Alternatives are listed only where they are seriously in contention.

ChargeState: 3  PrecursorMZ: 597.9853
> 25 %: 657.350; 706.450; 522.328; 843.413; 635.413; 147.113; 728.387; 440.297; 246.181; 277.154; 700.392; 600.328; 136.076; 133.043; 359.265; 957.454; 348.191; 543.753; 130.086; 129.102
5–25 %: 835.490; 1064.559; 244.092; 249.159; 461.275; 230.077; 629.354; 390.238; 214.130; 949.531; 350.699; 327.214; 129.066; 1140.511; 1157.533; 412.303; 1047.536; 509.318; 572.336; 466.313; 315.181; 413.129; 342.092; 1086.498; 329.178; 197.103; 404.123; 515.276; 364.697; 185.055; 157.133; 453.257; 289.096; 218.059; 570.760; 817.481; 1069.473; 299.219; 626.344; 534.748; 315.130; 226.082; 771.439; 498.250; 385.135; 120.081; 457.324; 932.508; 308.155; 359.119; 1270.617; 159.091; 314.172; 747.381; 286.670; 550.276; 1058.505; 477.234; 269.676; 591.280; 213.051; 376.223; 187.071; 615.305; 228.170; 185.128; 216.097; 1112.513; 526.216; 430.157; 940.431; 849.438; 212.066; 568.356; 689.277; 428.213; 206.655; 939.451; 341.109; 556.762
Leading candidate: GRILC[Carbamidomethyl]GADNEAIYLVK (confidence 99%)
Modifications: carbamidomethylation on C5
Formula: C78H130N22O24S
Calculated monoisotopic mass: 1790.9349 Da
Mass error: -0.5 ppm
Explained intensity: 86%
Bond coverage: 14 of 15
Observed mass: 1790.934 Da
Peaks accounted for: 657.350 b6, 706.450 y6, 522.328 y4, 843.413 b8, 635.413 y5, 147.113 y1, 728.387 b7, 440.297 b4, 246.181 y2, 277.154 internal IY, 700.392 a7, 600.328 b5, 136.076 imm. Y, 133.043 imm. C(cam), 359.265 y3, 957.454 b9, 348.191 internal AIY, 543.753 b10 2+, 130.086 y1-NH3, 129.102 y1-H2O, 835.490 y7, 1064.559 y9, 244.092 internal NE, 249.159 internal IY-CO, 461.275 internal AIYL, 230.077 internal DN, 629.354 a6, 390.238 internal IYL, 214.130 b2, 949.531 y8, 327.214 b3, 129.066 internal GA, 1140.511 b11-NH3, 1157.533 b11, 412.303 a4, 1047.536 y9-NH3, 572.336 a5, 1086.498 b10, 329.178 b6 2+, 197.103 b2-NH3, 404.123 internal C[Carbamidomethyl]GAD, 364.697 b7 2+, 157.133 internal AI-CO, 289.096 internal C[Carbamidomethyl]GA, 218.059 internal C[Carbamidomethyl]G, 570.760 b11-NH3 2+, 817.481 y7-H2O, 1069.473 b10-NH3, 299.219 a3, 534.748 b10-H2O 2+, 315.130 internal NEA, 226.082 internal NE-H2O, 932.508 y8-NH3, 359.119 internal DNE, 1270.617 b12, 314.172 internal EAI, 1058.505 a10, 477.234 internal EAIY, 376.223 internal YLV, 187.071 internal AD, 228.170 y2-H2O, 185.128 internal AI, 216.097 internal NE-CO, 430.157 internal ADNE, 940.431 b9-NH3, 428.213 internal NEAI, 939.451 b9-H2O, 341.109 internal DNE-H2O

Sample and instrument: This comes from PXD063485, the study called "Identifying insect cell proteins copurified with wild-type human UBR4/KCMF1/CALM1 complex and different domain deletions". Taxonomy: Trichoplusia ni. Sample details: strain: High Five cells; material: purified recombinant human UBR4/KCMF1/CALM1 complex with copurified insect proteins; extract: HisTrap affinity and size-exclusion purification. The peptides come from proteins digested with trypsin. MS2 spectra: HCD, acquired on Orbitrap Exploris 480.